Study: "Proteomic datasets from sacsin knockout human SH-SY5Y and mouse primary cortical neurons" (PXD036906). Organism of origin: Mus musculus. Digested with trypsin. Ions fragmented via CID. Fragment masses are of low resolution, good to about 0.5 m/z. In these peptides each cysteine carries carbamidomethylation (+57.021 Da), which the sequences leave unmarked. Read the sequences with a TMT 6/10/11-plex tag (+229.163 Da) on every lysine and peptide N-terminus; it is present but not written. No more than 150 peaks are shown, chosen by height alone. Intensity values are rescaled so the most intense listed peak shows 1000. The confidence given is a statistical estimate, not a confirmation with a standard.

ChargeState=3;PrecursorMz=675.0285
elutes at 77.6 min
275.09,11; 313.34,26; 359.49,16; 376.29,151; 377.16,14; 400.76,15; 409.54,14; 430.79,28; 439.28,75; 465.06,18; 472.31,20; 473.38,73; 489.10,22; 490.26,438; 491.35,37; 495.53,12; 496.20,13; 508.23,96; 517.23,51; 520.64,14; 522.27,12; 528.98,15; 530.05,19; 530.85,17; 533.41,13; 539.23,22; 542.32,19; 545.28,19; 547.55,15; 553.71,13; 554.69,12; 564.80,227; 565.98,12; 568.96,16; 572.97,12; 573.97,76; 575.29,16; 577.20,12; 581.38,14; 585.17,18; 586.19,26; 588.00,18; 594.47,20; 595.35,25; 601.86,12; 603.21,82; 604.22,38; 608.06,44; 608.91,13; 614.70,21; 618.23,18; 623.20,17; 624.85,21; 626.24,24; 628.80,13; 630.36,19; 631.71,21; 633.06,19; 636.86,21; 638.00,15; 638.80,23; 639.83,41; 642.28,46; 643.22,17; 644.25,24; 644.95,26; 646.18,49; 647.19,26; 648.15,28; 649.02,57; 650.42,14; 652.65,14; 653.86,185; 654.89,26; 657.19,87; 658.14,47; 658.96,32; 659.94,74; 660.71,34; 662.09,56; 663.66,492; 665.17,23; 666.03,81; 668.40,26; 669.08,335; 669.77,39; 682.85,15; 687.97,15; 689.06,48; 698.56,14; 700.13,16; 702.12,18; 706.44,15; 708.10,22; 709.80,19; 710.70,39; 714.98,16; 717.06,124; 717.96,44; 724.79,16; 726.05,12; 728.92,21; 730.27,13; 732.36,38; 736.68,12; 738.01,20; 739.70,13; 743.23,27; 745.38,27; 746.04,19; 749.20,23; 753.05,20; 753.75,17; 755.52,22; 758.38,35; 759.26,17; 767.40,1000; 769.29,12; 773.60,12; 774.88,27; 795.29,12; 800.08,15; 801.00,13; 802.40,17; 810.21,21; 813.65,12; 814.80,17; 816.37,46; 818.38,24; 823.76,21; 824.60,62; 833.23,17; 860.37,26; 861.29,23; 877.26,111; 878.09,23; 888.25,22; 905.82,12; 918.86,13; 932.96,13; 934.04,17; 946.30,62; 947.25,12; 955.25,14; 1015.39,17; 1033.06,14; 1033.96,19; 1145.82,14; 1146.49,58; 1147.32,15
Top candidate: MDQITQSLCNLNK
Probability correct: 99%
Calculated mass: 2022.0644 Da
Mass error: -0.3 ppm
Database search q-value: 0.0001
Protein match: A-kinase anchor protein 9 (Akap9, Q70FJ1)
Protein positions: 2382-2394
Species: Mus musculus
Order taken from the database: M1-T5, S7-L8, C9-L11
Fragment matches: 376.29 [y1], 377.16 [y1 13C], 490.26 [y2], 491.35 [y2 13C], 508.23 [b7-H2O++], 539.23 [y7++], 564.80 [b8-H2O++], 603.21 [y3 or y8++], 653.86 [y9++ or b9++], 669.08 [p-H2O+++], 717.06 [b4 or y4], 767.40 [b11++], 818.38 [b5], 877.26 [y5], 878.09 [y5 13C], 946.30 [b6], 947.25 [b6 13C], 1146.49 [b8], 1147.32 [b8 13C]